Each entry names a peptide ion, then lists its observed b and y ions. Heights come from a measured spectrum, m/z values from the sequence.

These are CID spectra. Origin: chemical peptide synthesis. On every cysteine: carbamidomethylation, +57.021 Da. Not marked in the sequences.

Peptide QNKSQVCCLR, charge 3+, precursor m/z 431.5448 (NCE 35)
<pre>
175.12		74 (y1+)
186.11		8 (b3++)
224.62		27 (y3++)
229.62		8 (b4++)
243.11		29 (b2+)
288.20		69 (y2+)
293.65		23 (b5++)
304.64		353 (y4++)
343.19		128 (b6++)
354.17		281 (y5++)
371.20		36 (b3+)
418.20		57 (y6++)
423.20		104 (b7++)
448.23		422 (y3+)
458.24		47 (b4+)
461.72		26 (y7++)
503.22		24 (b8++)
525.76		185 (y8++)
582.78		177 (y9++)
586.29		117 (b5+)
608.26		1000 (y4+)
685.36		18 (b6+)
707.33		143 (y5+)
835.39		2 (y6+)
845.39		3 (b7+)
922.42		4 (y7+)
</pre>

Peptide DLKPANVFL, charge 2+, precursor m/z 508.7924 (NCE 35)
<pre>
229.12		61 (b2+)
263.16		1 (b5++)
279.17		450 (y2+)
320.18		2 (b6++)
357.21		108 (b3+)
369.71		228 (b7++)
378.24		52 (y3+)
443.25		896 (b8++)
451.28		12 (y8++)
454.27		1 (b4+)
492.28		20 (y4+)
525.30		18 (b5+)
563.32		2 (y5+)
639.35		89 (b6+)
660.37		262 (y6+)
738.41		1000 (b7+)
788.47		195 (y7+)
885.48		279 (b8+)
901.55		1 (y8+)
</pre>

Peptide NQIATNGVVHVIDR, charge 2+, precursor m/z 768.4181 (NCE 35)
<pre>
243.11		270 (b2+)
290.15		111 (y2+)
356.19		281 (b3+)
403.23		243 (y3+)
419.25		17 (y7++)
427.23		212 (b4+)
447.76		75 (y8++)
502.30		192 (y4+)
504.78		29 (y9++)
528.28		163 (b5+)
555.31		170 (y10++)
567.31		126 (b11++)
623.85		448 (b12++)
639.36		871 (y5+)
642.32		74 (b6+)
647.37		425 (y12++)
681.36		281 (b13++)
699.34		75 (b7+)
711.40		280 (y13++)
738.43		1000 (y6+)
798.41		82 (b8+)
837.49		99 (y7+)
894.52		443 (y8+)
897.48		130 (b9+)
1008.56		385 (y9+)
1034.54		173 (b10+)
1109.61		716 (y10+)
1133.61		184 (b11+)
1180.64		728 (y11+)
1246.69		90 (b12+)
1293.73		332 (y12+)
1361.72		244 (b13+)
</pre>

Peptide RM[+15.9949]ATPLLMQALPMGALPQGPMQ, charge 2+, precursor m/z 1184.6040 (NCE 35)
<pre>
375.17		20 (y3+)
375.18		20 (b3+)
432.19		46 (y4+)
476.23		23 (b4+)
560.25		10 (y5+)
657.30		604 (y6+)
670.36		3 (b12++)
686.37		23 (b6+)
764.40		2 (b14++)
770.39		113 (y7+)
799.45		80 (b7+)
841.42		9 (y8+)
856.46		17 (b16++)
898.45		23 (y9+)
904.98		9 (b17++)
930.49		98 (b8+)
969.01		25 (b18++)
997.52		57 (b19++)
1029.49		15 (y10+)
1046.05		39 (b20++)
1058.55		79 (b9+)
1111.57		117 (b21++)
1126.54		987 (y11+)
1129.59		165 (b10+)
1239.62		126 (y12+)
1242.67		1000 (b11+)
1310.66		37 (y13+)
1339.72		12 (b12+)
1438.72		55 (y14+)
1470.76		68 (b13+)
1527.78		19 (b14+)
1569.76		50 (y15+)
1598.82		142 (b15+)
1682.84		21 (y16+)
1711.91		862 (b16+)
1795.93		2 (y17+)
1808.96		13 (b17+)
1892.98		51 (y18+)
1937.02		41 (b18+)
1994.03		37 (y19+)
1994.04		37 (b19+)
</pre>

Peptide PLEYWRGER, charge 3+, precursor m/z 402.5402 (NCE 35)
<pre>
175.12		17 (y1+)
181.10		1 (y3++)
211.14		52 (b2+)
259.15		4 (y4++)
304.16		1 (y2+)
340.19		20 (b3+)
352.19		19 (y5++)
361.18		15 (y3+)
423.22		6 (b6++)
433.72		133 (y6++)
451.73		1 (b7++)
498.24		1000 (y7++)
503.25		7 (b4+)
516.25		14 (b8++)
517.28		3 (y4+)
554.78		455 (y8++)
689.33		1 (b5+)
703.36		1 (y5+)
845.43		1 (b6+)
866.43		1 (y6+)
902.45		1 (b7+)
</pre>

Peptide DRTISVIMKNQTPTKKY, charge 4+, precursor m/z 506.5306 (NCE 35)
<pre>
136.57		1 (b2++)
180.44		1 (y4+++)
182.08		61 (y1+)
187.10		27 (b3++)
219.64		4 (y3++)
243.64		26 (b4++)
246.48		4 (y6+++)
270.16		8 (y4++)
272.14		17 (b2+)
287.15		56 (b5++)
289.16		7 (y7+++)
310.18		103 (y2+)
336.69		69 (b6++)
348.87		3 (b9+++)
369.21		32 (y6++)
369.88		47 (y9+++)
373.18		49 (b3+)
386.88		8 (b10+++)
393.23		75 (b7++)
413.56		137 (y10+++)
429.57		38 (b11+++)
438.27		53 (y3+)
458.75		84 (b8++)
463.25		136 (b12+++)
484.27		127 (y12+++)
486.27		206 (b4+)
490.26		186 (y8++)
495.60		284 (b13+++)
513.29		49 (y13+++)
522.80		27 (b9++)
529.28		119 (b14+++)
539.32		60 (y4+)
554.31		363 (y9++)
571.98		34 (b15+++)
573.30		395 (b5+)
579.82		38 (b10++)
584.66		13 (y15+++)
614.68		424 (b16+++)
619.83		739 (y10++)
636.37		939 (y5+)
636.70		939 (y16+++)
643.85		155 (b11++)
672.37		1000 (b6+)
676.37		942 (y11++)
694.37		60 (b12++)
725.91		68 (y12++)
737.42		46 (y6+)
769.42		116 (y13++)
785.45		271 (b7+)
793.42		11 (b14++)
857.47		63 (b15++)
865.48		8 (y7+)
876.49		2 (y15++)
916.49		127 (b8+)
921.52		1 (b16++)
979.52		36 (y8+)
1044.59		14 (b9+)
1107.62		6 (y9+)
1158.63		1 (b10+)
1387.74		1 (b12+)
</pre>

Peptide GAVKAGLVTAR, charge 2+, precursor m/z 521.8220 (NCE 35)
<pre>
175.12		20 (y1+)
214.14		2 (b5++)
228.13		118 (b3+)
246.16		17 (y2+)
280.18		1 (y5++)
299.19		15 (b7++)
308.69		1 (y6++)
347.20		72 (y3+)
348.72		1 (b8++)
356.23		71 (b4+)
399.25		58 (b9++)
408.26		364 (y8++)
427.27		218 (b5+)
446.27		115 (y4+)
457.79		197 (y9++)
484.29		36 (b6+)
493.31		23 (y10++)
559.36		74 (y5+)
597.37		48 (b7+)
616.38		642 (y6+)
687.41		1000 (y7+)
696.44		46 (b8+)
797.49		16 (b9+)
815.51		172 (y8+)
868.53		21 (b10+)
914.58		10 (y9+)
</pre>